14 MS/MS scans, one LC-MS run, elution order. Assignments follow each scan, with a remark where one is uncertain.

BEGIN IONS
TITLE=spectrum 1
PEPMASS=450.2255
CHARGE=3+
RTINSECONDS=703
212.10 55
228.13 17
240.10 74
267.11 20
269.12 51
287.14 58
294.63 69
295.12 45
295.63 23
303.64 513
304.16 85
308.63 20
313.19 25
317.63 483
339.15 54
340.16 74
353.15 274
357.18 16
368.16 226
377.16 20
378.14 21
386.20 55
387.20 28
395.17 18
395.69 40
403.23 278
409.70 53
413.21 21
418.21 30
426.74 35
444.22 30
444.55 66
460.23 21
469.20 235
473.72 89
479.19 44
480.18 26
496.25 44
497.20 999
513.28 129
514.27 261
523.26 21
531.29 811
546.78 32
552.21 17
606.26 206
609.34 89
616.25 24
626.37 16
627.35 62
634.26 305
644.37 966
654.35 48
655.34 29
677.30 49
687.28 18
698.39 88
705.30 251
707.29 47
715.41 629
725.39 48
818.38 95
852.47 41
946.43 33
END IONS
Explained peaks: y2 = 304.16; y3 = 403.23; y4 = 531.29; y5 = 644.37; y6 = 715.41; y7 = 852.47; y7 2+ = 426.74; b4 = 497.20; b5 = 634.26; b5 2+ = 317.63; b6 = 705.30; b6 2+ = 353.15; b7 = 818.38; b7 2+ = 409.70; b8 = 946.43; b8 2+ = 473.72; b9 2+ = 523.26; y2-NH3 = 287.14; y3-NH3 = 386.20; y4-H2O = 513.28; y4-NH3 = 514.27; y5-H2O = 626.37; y5-NH3 = 627.35; y6-NH3 = 698.39; b2-H2O = 240.10; b3-H2O = 368.16; b4-H2O = 479.19; b4-NH3 = 480.18; b5-H2O = 616.25; b5-H2O 2+ = 308.63; b6-H2O = 687.28; a4 = 469.20; a5 = 606.26; a6 = 677.30; prec-H2O 3+ = 444.22; prec-NH3 3+ = 444.55; internal-QV = 228.13; internal-ALQ = 313.19; internal-QVE = 357.18; internal-QE(-h2o)H = 377.16
Match: QEQE(-h2o)HALQVER
Confidence: tentative
Other possibilities: QE(-h2o)QEHALQVER (tentative)
The fragments leave the site open.

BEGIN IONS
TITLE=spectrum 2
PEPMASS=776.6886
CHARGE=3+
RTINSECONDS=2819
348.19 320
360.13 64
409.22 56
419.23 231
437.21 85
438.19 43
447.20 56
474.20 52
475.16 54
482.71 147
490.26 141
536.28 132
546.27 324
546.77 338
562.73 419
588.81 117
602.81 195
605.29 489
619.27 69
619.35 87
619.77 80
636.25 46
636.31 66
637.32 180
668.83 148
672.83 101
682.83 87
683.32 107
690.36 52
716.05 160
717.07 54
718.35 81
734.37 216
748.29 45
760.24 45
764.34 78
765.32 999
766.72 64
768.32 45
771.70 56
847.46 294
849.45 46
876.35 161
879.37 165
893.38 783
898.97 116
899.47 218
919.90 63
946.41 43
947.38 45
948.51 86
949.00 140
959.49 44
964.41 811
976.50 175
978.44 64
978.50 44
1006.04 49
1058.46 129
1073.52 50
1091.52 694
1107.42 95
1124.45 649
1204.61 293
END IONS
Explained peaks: y3 = 348.19; y4 = 419.23; y5 = 490.26; y6 = 605.29; y7 = 765.32; y8 = 893.38; y8 2+ = 447.20; y9 = 964.41; y9 2+ = 482.71; y10 = 1124.45; y10 2+ = 562.73; y11 2+ = 619.27; y7-NH3 = 748.29; y8-NH3 = 876.35; y8-H2O 2+ = 438.19; y9-H2O = 946.41; y9-NH3 2+ = 474.20; y10-NH3 = 1107.42; internal-C(cam)AQ = 360.13; y11 2+ iso1 = 619.77
Match: IVDKC(cam)DIEDIC(cam)AQC(cam)DAASNK as its M+3 isotope
Confidence: good
Mods: carbamidomethylation on C5, carbamidomethylation on C11 and carbamidomethylation on C14; Matched intensity: 50%; Order taken from the database: I1-D9, S18-K20

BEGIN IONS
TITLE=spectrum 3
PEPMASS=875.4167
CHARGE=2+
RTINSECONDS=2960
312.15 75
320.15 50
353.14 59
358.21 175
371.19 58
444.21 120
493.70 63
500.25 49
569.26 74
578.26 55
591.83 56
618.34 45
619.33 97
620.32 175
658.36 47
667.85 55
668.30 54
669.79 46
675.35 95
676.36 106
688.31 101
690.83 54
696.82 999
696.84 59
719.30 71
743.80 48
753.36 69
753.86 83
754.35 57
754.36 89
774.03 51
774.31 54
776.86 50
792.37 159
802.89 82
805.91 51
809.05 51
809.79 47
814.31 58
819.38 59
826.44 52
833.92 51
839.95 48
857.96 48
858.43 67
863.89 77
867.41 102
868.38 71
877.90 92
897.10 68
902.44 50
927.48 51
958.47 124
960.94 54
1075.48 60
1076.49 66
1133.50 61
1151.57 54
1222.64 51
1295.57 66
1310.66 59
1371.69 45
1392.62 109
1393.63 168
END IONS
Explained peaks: y5 = 620.32; y7 = 792.37; y10 = 1075.48; y13 = 1392.62; y13 2+ = 696.82; y14 2+ = 753.36; b3 = 358.21; b5 = 618.34; b6 = 675.35; b9 = 958.47; y13-NH3 2+ = 688.31; y14 2+ iso1 = 753.86; y14 2+ iso2 = 754.36; y10 iso1 = 1076.49; y13 iso1 = 1393.63
Match: FPLP(ox)FGPADGDEGMRK
Confidence: speculative
Other possibilities: FPLPFGP(ox)ADGDEGMRK (speculative)
The fragments leave the site open.

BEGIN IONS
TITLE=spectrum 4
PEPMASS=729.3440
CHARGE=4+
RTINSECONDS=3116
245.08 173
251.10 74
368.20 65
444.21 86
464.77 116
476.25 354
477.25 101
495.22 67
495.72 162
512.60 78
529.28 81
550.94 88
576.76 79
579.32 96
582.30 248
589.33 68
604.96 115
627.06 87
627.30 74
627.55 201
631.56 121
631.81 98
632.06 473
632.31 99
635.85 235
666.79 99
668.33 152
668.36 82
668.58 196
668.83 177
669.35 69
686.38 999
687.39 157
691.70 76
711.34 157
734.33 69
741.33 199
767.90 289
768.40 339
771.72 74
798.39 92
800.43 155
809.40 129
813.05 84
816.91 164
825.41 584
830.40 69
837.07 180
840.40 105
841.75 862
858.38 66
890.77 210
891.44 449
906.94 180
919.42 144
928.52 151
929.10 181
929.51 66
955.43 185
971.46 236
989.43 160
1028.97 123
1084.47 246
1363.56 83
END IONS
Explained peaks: none
Match: unassigned

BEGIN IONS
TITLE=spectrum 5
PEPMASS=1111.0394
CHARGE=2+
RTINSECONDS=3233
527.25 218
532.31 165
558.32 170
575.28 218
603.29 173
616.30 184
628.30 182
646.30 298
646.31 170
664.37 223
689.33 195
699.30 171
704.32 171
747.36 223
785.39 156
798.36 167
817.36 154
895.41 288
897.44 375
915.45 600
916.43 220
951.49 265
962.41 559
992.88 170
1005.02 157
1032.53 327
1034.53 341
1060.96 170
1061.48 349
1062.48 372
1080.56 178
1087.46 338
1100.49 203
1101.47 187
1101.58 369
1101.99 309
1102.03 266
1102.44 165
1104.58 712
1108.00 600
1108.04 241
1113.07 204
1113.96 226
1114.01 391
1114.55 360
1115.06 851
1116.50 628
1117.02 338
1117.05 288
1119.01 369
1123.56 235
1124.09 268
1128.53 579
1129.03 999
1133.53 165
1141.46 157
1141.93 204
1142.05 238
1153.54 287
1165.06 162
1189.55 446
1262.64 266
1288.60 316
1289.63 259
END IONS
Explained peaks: y5 = 575.28; y6 = 689.33; y9 = 962.41; y10 = 1061.48; y12 = 1189.55; y13 = 1288.60; b7 = 646.30; b11 = 1032.53; b6-H2O = 527.25; b7-H2O = 628.30; b10-H2O = 915.45; prec-H2O 2+ = 1102.03; y10 iso1 = 1062.48
Match: EAVSSATSTVVGAVTGDNN(deam)ANQK
Confidence: tentative
Other possibilities: EAVSSATSTVVGAVTGDNNAN(deam)QK (speculative); EAVSSATSTVVGAVTGDN(deam)NANQK (speculative); EAVSSATSTVVGAVTGDNNANQ(deam)K (speculative)
The fragments leave the site open.

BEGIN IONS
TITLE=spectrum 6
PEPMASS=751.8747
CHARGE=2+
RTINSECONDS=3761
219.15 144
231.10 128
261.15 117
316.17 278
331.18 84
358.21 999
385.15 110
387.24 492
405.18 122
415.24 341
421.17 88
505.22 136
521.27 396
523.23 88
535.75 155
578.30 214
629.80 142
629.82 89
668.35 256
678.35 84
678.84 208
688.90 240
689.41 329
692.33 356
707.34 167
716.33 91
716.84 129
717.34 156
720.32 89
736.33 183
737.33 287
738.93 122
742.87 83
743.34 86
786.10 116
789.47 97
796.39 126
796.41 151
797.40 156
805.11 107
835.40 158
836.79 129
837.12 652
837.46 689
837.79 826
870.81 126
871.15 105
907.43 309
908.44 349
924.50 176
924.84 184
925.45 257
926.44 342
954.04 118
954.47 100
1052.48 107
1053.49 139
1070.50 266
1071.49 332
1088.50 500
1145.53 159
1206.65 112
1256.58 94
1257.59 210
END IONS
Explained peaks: y3 = 261.15; y4 = 358.21; y5 = 521.27; y6 = 668.35; y7 = 796.41; y8 = 925.45; y9 = 1088.50; y11 = 1256.58; y12 2+ = 678.35; b3 = 316.17; b4 = 415.24; b5 = 578.30; b6 = 707.34; b7 = 835.40; b9 = 1145.53; y8-H2O = 907.43; y9-H2O = 1070.50; y9-NH3 = 1071.49; y9-H2O 2+ = 535.75; a2 = 219.15; a4 = 387.24; prec-H2O 2+ = 742.87; prec-NH3 2+ = 743.34; internal-EQF = 405.18; y8-H2O iso1 = 908.44
Match: FVS(-h2o)VYEQFYPGGK
Confidence: fair

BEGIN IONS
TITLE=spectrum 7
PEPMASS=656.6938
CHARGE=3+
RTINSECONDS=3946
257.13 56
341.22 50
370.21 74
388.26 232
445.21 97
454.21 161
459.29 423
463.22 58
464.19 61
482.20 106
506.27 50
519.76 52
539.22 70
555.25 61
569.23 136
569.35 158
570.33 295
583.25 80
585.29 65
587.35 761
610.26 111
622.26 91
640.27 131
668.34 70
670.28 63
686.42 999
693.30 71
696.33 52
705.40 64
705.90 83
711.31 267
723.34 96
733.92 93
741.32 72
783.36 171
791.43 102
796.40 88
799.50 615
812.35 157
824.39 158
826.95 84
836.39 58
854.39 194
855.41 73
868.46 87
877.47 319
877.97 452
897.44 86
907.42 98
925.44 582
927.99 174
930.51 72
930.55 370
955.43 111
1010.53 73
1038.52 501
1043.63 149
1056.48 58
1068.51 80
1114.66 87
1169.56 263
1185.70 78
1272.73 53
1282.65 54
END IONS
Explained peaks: none
Match: unknown

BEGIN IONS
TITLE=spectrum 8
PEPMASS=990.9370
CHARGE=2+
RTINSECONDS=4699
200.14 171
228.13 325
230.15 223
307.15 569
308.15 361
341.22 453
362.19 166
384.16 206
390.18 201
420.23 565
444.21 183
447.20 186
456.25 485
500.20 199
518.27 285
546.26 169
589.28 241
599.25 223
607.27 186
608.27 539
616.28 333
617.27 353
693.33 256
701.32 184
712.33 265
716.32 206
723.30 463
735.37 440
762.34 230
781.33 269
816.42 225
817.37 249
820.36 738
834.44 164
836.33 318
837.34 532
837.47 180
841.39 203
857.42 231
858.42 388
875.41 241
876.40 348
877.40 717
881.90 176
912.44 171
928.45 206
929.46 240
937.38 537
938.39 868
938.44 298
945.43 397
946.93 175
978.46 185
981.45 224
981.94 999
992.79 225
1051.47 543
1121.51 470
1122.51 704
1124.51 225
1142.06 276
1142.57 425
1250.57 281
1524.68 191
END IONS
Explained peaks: y2 = 307.15; y3 = 420.23; y6 = 735.37; b5 = 390.18; b6 = 447.20; b7 = 546.26; b8 = 693.33; b10-H2O = 875.41; a5 = 362.19; a7 = 518.27; prec-H2O 2+ = 981.94
Match: GGGAFGVFEATDDLSDIC(cam)K and a sodium ion in place of a proton (+21.982 Da), position not fixed by the fragments
Confidence: speculative
Other possibilities: GGGAFGVFEATDDISDIC(cam)K, carrying a sodium ion in place of a proton (+21.982 Da) at an undetermined site (speculative)
Leucine and isoleucine cannot be told apart here.

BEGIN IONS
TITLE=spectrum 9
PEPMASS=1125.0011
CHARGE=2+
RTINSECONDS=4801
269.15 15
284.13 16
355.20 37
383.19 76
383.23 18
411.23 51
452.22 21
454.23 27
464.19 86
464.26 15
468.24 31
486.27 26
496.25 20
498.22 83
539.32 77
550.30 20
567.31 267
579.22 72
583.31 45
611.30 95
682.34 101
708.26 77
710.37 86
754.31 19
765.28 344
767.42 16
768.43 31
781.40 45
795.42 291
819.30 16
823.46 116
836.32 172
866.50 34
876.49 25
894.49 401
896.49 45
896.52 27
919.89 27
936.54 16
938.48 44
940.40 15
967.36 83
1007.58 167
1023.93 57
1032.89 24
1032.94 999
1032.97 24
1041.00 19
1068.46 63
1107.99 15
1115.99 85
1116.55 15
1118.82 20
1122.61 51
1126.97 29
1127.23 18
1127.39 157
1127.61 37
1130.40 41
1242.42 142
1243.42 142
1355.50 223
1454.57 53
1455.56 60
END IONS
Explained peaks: none
Match: none found

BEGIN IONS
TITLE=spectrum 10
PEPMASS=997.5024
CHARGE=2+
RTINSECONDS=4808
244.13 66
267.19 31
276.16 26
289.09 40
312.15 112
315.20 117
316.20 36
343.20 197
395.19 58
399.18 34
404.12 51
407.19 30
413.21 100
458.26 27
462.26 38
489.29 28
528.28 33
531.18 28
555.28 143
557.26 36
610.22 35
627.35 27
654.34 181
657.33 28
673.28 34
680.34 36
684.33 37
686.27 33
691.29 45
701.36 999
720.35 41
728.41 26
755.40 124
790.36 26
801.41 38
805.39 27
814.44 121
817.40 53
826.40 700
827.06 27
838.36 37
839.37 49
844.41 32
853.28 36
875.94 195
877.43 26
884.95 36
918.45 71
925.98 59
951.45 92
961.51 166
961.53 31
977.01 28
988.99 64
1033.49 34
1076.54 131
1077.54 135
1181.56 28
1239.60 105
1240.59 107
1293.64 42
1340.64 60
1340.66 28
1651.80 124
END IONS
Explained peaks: none
Match: unknown

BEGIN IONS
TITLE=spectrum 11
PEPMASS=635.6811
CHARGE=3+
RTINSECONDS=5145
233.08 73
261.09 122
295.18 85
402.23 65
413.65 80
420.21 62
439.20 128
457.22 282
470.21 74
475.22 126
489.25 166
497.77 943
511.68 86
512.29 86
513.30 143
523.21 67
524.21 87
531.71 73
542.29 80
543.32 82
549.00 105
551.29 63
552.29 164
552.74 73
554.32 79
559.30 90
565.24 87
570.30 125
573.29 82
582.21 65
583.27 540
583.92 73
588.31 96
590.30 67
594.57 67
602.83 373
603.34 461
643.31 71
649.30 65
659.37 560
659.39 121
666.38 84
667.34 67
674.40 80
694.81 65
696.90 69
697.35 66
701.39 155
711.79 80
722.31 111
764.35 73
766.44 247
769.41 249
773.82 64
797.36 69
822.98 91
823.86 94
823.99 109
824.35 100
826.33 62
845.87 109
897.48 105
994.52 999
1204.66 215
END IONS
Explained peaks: none
Match: none found

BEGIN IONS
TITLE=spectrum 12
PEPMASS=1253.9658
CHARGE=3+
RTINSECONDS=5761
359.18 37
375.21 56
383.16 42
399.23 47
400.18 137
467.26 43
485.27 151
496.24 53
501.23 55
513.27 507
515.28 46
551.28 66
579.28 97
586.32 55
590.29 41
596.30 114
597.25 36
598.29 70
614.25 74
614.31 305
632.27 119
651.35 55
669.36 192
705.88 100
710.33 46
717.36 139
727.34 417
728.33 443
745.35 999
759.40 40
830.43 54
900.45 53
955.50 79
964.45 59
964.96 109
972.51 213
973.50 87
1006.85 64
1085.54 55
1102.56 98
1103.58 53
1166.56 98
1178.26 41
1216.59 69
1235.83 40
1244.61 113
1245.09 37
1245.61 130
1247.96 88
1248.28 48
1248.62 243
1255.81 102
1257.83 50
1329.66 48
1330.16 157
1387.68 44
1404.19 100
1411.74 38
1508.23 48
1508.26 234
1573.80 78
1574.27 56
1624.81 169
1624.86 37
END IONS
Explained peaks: y6 = 759.40; y7 = 830.43; y9 = 972.51; y20 2+ = 1166.56; y22 2+ = 1244.61; y24 2+ = 1329.66; y27 2+ = 1508.26; y28 2+ = 1573.80; b4 = 400.18; b4-NH3 = 383.16; y24 2+ iso1 = 1330.16
Match: LNDGVIMPLFGLGVYEIENNC(cam)PQLVAAAINHGYR as its M+2 isotope
Confidence: tentative
Other possibilities: LN(deam)DGVIMPLFGLGVYEIENNC(cam)PQLVAAAINHGYR as its M+1 isotope (speculative); LNDGVIMPLFGLGVYEIENNC(cam)PQ(deam)LVAAAINHGYR as its M+1 isotope (speculative)
The 1 Da shift has two readings: isotope or deamidation.

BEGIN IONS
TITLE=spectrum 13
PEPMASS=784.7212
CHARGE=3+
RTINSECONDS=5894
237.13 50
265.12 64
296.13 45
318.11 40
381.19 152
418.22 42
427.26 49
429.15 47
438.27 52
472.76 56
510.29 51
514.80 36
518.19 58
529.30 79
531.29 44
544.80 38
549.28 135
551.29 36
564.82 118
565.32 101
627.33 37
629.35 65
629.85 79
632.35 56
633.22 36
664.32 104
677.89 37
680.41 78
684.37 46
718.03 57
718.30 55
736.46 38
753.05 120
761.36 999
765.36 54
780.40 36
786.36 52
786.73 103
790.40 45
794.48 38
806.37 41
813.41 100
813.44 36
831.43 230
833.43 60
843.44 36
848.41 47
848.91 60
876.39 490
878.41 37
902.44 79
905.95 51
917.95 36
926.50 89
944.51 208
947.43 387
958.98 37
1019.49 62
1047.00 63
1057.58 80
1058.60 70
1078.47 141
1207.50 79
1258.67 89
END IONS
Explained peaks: y4 = 549.28; y5 = 664.32; y6 = 761.36; y6 2+ = 381.19; y7 = 876.39; y8 = 947.43; b2 = 265.12; b8 = 831.43; b9 = 944.51; b10 = 1057.58; b7-H2O = 684.37; b8-H2O = 813.41; b9-H2O = 926.50; a2 = 237.13; internal-LAEL = 427.26
Match: TYGPVLAELIAEM(ox)ADPDTIC(cam)R as its M+1 isotope
Confidence: good
Mods: oxidation on M13 and carbamidomethylation on C20; Matched intensity: 53%; Order taken from the database: T1-Y2, G3-E8, A11-M13, T18-R21

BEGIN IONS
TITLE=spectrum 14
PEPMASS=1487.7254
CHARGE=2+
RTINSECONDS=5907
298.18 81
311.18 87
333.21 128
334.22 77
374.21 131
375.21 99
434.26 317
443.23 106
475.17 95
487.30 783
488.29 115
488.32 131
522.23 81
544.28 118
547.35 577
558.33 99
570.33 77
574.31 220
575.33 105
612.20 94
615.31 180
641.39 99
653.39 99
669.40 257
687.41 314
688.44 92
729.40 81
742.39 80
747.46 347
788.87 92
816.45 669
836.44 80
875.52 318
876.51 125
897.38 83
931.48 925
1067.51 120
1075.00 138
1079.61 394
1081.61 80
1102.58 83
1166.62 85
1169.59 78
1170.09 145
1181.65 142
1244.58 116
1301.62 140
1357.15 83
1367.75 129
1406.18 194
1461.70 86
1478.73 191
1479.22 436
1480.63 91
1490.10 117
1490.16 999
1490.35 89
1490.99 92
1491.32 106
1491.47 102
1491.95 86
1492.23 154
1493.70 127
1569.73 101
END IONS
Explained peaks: none
Match: not identified

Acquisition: Species: Adineta vaga. Soluble protein extraction by Dounce lysis, dialysis, FASP tryptic digestion, nanoUHPLC (C18 25 cm) on timsTOF Pro (Bruker) nanoLC-MS/MS. The sample: material: whole animal soluble protein extract. The proteins were cleaved with trypsin. Instrument for these spectra: timsTOF Pro.